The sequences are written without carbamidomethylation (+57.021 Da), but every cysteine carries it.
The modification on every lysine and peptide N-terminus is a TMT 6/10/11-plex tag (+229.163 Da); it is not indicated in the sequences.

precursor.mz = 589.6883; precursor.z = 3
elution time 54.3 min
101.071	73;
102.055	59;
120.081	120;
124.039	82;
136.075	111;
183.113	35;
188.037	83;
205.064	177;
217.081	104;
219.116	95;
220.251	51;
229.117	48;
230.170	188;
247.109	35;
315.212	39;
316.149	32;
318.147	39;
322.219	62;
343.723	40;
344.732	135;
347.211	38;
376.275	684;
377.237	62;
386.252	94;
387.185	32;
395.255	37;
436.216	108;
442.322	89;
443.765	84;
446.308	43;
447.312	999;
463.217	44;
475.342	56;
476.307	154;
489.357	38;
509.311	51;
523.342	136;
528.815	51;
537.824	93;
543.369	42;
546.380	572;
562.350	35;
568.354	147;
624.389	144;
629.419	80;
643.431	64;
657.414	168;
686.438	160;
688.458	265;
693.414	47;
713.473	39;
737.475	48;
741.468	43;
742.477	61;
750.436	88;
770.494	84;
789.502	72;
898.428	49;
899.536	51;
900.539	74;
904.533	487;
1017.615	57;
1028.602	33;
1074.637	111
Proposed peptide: FVLVTDLGM(ox)VAK, 0.99
Formula: C76[13C]8H141N15[15N]2O21S
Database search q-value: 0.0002
Observed mass: 1766.043 Da
Fragment ions:
mz,ion
120.081,imm(F)
205.064,int(GM(ox))
217.081,int(TD)
219.116,int(M(ox)V-CO)
229.117,int(DL)
230.170,tag ion
247.109,int(M(ox)V)
315.212,y4-CH4SO++
316.149,int(VTD)
318.147,int(LGM(ox))
347.211,y4++
376.275,y1
377.237,b1
387.185,int(TDLG)
447.312,y2
476.307,b2
546.380,y3
568.354,p-CH4SO+++
629.419,y4-CH4SO
686.438,y5-CH4SO
688.458,b4
693.414,y4
750.436,y5
789.502,b5
904.533,b6
1017.615,b7
1074.637,b8

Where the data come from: Derived from Oceanidesulfovibrio marinus. Recorded for this sample: run type: fraction series; strain: CS1; material: cells. The protease here was trypsin. Spectra were acquired by HCD fragmentation; the instrument was Q Exactive Plus.